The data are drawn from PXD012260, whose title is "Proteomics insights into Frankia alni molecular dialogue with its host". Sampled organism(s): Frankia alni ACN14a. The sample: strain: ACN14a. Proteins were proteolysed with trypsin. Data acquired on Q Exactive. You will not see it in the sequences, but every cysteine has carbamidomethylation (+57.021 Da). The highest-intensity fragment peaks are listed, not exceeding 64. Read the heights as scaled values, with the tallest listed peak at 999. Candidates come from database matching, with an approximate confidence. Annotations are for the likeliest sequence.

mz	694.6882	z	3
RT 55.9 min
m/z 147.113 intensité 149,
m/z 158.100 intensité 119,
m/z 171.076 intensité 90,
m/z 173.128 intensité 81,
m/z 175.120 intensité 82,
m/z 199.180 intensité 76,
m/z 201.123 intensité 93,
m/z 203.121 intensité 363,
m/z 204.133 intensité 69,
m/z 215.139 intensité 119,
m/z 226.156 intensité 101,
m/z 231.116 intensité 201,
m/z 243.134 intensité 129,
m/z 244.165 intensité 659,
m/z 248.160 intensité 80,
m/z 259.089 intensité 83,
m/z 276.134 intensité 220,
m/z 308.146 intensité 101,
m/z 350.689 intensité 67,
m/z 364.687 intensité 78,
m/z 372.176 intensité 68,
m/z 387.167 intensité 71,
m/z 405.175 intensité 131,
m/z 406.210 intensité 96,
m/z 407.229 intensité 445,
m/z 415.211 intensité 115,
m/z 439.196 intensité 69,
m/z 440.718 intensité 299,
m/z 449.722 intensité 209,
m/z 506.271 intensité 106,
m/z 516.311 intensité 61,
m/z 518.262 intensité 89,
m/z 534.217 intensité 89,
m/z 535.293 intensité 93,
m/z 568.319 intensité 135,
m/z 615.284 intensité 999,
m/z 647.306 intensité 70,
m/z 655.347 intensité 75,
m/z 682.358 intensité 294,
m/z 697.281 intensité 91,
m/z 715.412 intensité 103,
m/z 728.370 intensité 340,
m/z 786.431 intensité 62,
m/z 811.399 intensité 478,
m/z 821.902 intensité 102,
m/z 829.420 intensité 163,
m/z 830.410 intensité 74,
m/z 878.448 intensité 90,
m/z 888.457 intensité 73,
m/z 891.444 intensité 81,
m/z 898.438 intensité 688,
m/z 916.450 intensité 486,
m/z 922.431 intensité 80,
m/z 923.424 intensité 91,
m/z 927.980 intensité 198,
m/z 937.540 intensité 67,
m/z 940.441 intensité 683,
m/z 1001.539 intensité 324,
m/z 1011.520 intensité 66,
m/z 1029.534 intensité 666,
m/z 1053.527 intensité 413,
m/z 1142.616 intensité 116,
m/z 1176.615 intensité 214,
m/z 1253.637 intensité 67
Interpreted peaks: y1 (147.11), internal SL-CO (173.13), internal SL (201.12), internal IT (215.14), y2-H2O (226.16), internal IE (243.13), y2 (244.17), internal FQ (276.13), b5 2+ (308.15), b6 2+ (364.69), internal IEE (372.18), internal EFQ-H2O (387.17), internal EFQ (405.18), y3 (407.23), b7 2+ (415.21), internal FQY (439.20), b8-H2O 2+ (449.72), b9-H2O 2+ (506.27), y4-NH3 (518.26), internal EEFQ (534.22), y4 (535.29), b5 (615.28), y5 (682.36), b6 (728.37), y6 (811.40), b7 (829.42), a8 (888.46), b8-H2O (898.44), b8 (916.45), y7-H2O (922.43), y7-NH3 (923.42), y7 (940.44), a9 (1001.54), b9-H2O (1011.52), b9 (1029.53), y8 (1053.53), b10 (1142.62), y10 (1253.64)
What it could be: {"RNQTDITSLIEEFQYPK": 0.99}
Elemental formula: C92H144N24O31
Mass error: -0.1 ppm
Share of listed intensity explained: 75%
Bonds covered: 12 of 16
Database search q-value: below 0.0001
Protein: Adrenodoxin reductase (FRAAL2849, Q0RLW0)
Position in protein: 193-209
Protein's organism: Frankia alni
Residues whose order the peaks leave open: R1-D5